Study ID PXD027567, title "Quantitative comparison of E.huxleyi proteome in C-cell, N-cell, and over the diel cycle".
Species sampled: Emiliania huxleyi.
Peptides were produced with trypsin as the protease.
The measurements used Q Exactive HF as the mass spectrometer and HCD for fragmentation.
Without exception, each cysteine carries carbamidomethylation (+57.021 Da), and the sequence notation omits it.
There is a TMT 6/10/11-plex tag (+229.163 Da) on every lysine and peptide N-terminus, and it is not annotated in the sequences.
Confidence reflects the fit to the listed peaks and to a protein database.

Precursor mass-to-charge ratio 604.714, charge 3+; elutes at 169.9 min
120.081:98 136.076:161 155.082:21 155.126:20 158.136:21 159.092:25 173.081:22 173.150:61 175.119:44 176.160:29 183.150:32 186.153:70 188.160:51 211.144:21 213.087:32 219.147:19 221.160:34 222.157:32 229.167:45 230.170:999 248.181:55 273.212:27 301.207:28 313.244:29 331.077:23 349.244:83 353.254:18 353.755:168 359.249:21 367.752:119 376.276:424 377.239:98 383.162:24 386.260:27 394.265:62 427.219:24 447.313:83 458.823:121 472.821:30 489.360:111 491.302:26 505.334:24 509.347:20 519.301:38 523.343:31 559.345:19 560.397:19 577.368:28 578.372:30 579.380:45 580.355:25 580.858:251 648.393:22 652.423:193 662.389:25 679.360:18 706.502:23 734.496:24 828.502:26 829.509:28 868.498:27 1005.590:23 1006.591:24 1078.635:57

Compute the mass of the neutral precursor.
First m/z − 1.00728, then × 3: 1811.120 Da.

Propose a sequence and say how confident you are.
FKPLTDYIK
Est. probability: 0.99

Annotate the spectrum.
y1 = 376.276, y2 = 489.360, y3 = 652.423, y5 = 868.498, y7 = 1078.635, b1 = 377.239, b2 = 734.496, b2^2+ = 367.752, b4^2+ = 472.821, b5^2+ = 523.343, b6^2+ = 580.858, b7^2+ = 662.389, y1-17 = 359.249, a1 = 349.244, a2 = 706.502, int PL-28 = 183.150, int PL = 211.144, int PLTD = 427.219, imm. F = 120.081, imm. Y = 136.076, cleaved tag = 230.170